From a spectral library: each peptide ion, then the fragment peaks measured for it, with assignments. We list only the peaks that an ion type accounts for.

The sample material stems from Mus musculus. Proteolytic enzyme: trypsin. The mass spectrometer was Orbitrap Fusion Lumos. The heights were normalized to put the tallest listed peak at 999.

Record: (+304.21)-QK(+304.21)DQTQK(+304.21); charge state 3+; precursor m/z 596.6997
305.216, 774 tag ion
405.277, 156 a(1)
433.276, 453 b(1)
451.323, 800 y(1)
490.807, 508 b(3)++
554.838, 164 b(4)++
562.363, 101 y(2)-NH3
579.383, 270 y(2)
605.367, 116 b(5)++
669.388, 155 b(6)++
678.400, 183 y(6)++
680.430, 386 y(3)
790.465, 171 y(4)-H2O
791.463, 259 y(4)-NH3
808.480, 999 y(4)
905.512, 84 y(5)-H2O
923.513, 302 y(5)
962.593, 543 b(3)-H2O
980.605, 204 b(3)
1108.652, 84 b(4)
Confidence in the match: almost certain, 99%

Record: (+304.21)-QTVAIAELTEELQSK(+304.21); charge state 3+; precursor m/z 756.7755
101.072, 83 Imm-Q
102.056, 96 Imm-E
185.129, 90 int AI
197.130, 123 int LT-H2O
201.088, 124 int AE
213.089, 61 int TE-H2O
215.141, 84 int LT
231.100, 67 int TE
259.095, 70 int EE
305.216, 235 tag ion
360.140, 69 int TEE
433.271, 68 b(1)
451.323, 427 y(1)
534.331, 126 b(2)
538.355, 512 y(2)
633.388, 304 b(3)
649.396, 104 y(3)-NH3
666.413, 220 y(3)
704.431, 999 b(4)
779.508, 91 y(4)
817.515, 418 b(5)
888.550, 271 b(6)
1017.596, 441 b(7)
Confidence in the match: almost certain, 99%

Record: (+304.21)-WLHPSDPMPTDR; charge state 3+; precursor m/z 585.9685
110.072, 999 Imm-H
157.098, 79 int PS-CO
158.093, 31 y(1)-NH3
175.119, 401 y(1)
185.093, 39 int PS
235.121, 58 int HP
282.110, 93 int PSD-H2O
300.122, 103 int PSD
305.216, 116 tag ion
314.137, 42 int PTD
391.193, 24 y(3)
463.303, 148 a(1)
471.222, 107 y(4)-NH3
488.249, 167 y(4)
491.296, 510 b(1)
520.783, 37 b(6)++
576.385, 87 a(2)
602.268, 29 y(5)-NH3
604.381, 480 b(2)
713.436, 60 a(3)
716.342, 854 y(6)
741.444, 61 b(3)
831.376, 59 y(7)
900.393, 31 y(8)-H2O
918.407, 33 y(8)
1015.452, 58 y(9)
1016.455, 66 y(9) iso1
Confidence in the match: almost certain, 99%

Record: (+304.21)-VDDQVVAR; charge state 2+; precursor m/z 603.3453
101.072, 221 Imm-Q
112.087, 76 Imm-R-NH3
158.093, 191 y(1)-NH3
175.120, 999 y(1)
229.130, 118 y(2)-NH3
246.158, 122 y(2)
305.215, 176 tag ion
328.202, 119 y(3)-NH3
343.162, 102 int DQV
359.120, 129 int DDQ
404.287, 135 b(1)
444.294, 74 y(4)
519.315, 163 b(2)
572.354, 746 y(5)
634.341, 298 b(3)
687.382, 454 y(6)
762.392, 393 b(4)
1031.575, 68 b(7)
Confidence in the match: almost certain, 99%